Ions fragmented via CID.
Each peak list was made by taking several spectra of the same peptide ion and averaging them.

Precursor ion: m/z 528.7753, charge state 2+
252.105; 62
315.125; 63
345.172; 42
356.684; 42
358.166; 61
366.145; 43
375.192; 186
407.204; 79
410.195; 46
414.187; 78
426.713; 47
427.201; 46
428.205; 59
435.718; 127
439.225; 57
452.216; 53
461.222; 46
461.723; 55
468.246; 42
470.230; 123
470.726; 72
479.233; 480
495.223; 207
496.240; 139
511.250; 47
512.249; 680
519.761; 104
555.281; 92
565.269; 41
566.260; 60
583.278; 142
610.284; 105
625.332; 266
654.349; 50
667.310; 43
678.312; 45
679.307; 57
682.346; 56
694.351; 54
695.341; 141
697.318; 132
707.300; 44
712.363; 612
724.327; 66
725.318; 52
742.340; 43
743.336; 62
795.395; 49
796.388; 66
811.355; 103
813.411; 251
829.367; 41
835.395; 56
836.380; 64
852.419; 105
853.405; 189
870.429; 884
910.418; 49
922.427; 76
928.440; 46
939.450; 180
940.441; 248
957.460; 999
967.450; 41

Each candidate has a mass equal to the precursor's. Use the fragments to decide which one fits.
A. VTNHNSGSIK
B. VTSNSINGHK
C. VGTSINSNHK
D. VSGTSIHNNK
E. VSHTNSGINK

VSGTSIHNNK (D).

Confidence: 99%
Marked peaks: 375.192 (y3), 512.249 (y4), 625.332 (y5), 712.363 (y6), 356.684 (y6(2+)), 813.411 (y7), 407.204 (y7(2+)), 870.429 (y8), 435.718 (y8(2+)), 957.460 (y9), 479.233 (y9(2+)), 345.172 (b4), 682.346 (b7), 796.388 (b8), 910.418 (b9), 358.166 (y3-NH3), 495.223 (y4-NH3), 694.351 (y6-H2O), 695.341 (y6-NH3), 795.395 (y7-H2O), 852.419 (y8-H2O), 853.405 (y8-NH3), 426.713 (y8-H2O(2+)), 427.201 (y8-NH3(2+)), 939.450 (y9-H2O), 940.441 (y9-NH3), 470.230 (y9-H2O(2+)), 470.726 (y9-NH3(2+)), 414.187 (b5-H2O), 654.349 (a7), 519.761 (prec-H2O(2+)), 252.105 (internal HN), 366.145 (internal HNN), 439.225 (internal TSIH), 452.216 (internal SIHN)